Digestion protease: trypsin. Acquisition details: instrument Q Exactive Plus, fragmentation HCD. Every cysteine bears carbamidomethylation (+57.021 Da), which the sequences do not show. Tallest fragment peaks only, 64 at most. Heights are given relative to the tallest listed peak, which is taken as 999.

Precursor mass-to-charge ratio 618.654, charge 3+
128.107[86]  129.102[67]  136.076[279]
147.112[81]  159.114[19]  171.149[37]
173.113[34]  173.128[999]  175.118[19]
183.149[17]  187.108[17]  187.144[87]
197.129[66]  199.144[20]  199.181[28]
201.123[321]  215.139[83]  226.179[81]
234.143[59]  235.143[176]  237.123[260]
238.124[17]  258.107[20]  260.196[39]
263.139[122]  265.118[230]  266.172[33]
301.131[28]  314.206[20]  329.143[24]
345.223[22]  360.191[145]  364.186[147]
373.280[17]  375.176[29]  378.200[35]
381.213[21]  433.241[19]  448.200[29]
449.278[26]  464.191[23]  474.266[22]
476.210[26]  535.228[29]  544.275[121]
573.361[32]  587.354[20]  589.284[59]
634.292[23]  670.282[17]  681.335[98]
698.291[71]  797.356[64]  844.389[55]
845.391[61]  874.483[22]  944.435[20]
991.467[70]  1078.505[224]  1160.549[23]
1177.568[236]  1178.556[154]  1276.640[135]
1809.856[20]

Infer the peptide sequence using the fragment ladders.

The precursor sits at m/z 618.654 with charge 3+, so the neutral mass is 1852.940 Da.

The y series goes from the C-terminus, and its starting value is water plus a proton (19.018):
y1 147.112: +128.094 = K
y2 234.143: +87.031 = S
y3 381.213: +147.070 = F
y4 544.275: +163.062 = Y
y5 681.335: +137.060 = H
y6 844.389: +163.054 = Y
y7 991.467: +147.078 = F
y8 1078.505: +87.038 = S
y9 1177.568: +99.063 = V
y10 1276.640: +99.072 = V
From the last y ion up to MH+: 577.31 = a gap, not read here

b series, read from the N-terminus, starting from a proton (1.007):
b2 201.123: +200.116 = tentatively L/I + S, or T + V, order unknown
b3 314.206: +113.083 = L/I

b 314.206 plus y 1276.640 differs from the neutral mass plus two protons by 264.11 = tentatively T + Y, order unknown

These singly charged ions give only part of the sequence: {200.116}L{264.11}VVSFYHYFSK. I and L are not distinguished.

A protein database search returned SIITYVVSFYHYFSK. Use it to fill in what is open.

Gap 200.116 -> SI (200.116)
Gap 264.11 -> TY (264.111)
Peptide mass: 1852.940 Da (calculated).

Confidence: very strong, 99%
Labelled peaks: 129.102 -> y1-H2O+ | 136.076 -> imm Y | 147.112 -> y1+ | 159.114 -> int VS-CO | 171.149 -> int VV-CO | 173.128 -> a2+ | 187.108 -> int VS | 187.144 -> int IT-CO | 197.129 -> int IT-H2O | 199.144 -> int VV | 201.123 -> b2+ | 215.139 -> int IT | 234.143 -> y2+ | 235.143 -> int YV-CO | 237.123 -> int TY-CO | 263.139 -> int YV | 265.118 -> int TY | 301.131 -> int YH | 314.206 -> b3+ | 360.191 -> int ITY-H2O | 364.186 -> y3-NH3+ | 378.200 -> int ITY | 381.213 -> y3+ | 433.241 -> int VVSF | 448.200 -> int FYH | 464.191 -> int YHY | 535.228 -> int SFYH | 544.275 -> y4+ | 589.284 -> y9++ | 681.335 -> y5+ | 844.389 -> y6+ | 991.467 -> y7+ | 1078.505 -> y8+ | 1160.549 -> y9-NH3+ | 1177.568 -> y9+ | 1276.640 -> y10+